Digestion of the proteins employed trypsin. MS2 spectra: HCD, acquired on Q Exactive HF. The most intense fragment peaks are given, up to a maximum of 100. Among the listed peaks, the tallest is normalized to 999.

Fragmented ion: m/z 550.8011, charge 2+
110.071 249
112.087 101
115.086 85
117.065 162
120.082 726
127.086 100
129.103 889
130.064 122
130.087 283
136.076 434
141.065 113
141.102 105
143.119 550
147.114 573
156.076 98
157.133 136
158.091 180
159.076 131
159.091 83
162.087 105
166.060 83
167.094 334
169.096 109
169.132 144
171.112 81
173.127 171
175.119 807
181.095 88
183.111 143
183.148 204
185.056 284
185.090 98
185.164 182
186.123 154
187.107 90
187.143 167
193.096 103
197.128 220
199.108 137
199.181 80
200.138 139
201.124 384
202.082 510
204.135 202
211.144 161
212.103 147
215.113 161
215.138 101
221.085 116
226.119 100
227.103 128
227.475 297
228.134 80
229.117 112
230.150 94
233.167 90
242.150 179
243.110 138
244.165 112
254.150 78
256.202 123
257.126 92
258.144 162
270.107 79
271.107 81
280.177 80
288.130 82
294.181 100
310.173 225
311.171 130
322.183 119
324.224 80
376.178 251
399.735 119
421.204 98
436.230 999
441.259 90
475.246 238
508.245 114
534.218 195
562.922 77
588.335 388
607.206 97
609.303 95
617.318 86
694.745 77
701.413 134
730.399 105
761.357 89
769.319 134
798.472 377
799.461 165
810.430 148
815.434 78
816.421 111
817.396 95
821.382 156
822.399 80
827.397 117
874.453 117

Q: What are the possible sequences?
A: SNTPILVD(cam)GK (confidence 0.90)

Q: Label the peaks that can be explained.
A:
  129.103 y1-H2O
  130.087 y1-NH3
  147.114 y1
  185.056 b2-NH3
  186.123 y2-H2O
  187.107 y2-NH3
  202.082 b2
  204.135 y2
  376.178 y3
  399.735 y7 2+
  441.259 y8-H2O 2+
  475.246 y4
  588.335 y5
  701.413 y6
  798.472 y7

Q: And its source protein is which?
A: Glucose-6-phosphate isomerase (GPI, P06744), residues 107 to 116.

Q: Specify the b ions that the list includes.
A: b2.

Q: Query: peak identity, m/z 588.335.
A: The peak at m/z 588.335 comes from y5, that is, the last 5 residues (LVDGK), charge 1+.

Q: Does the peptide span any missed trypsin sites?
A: Count: 0.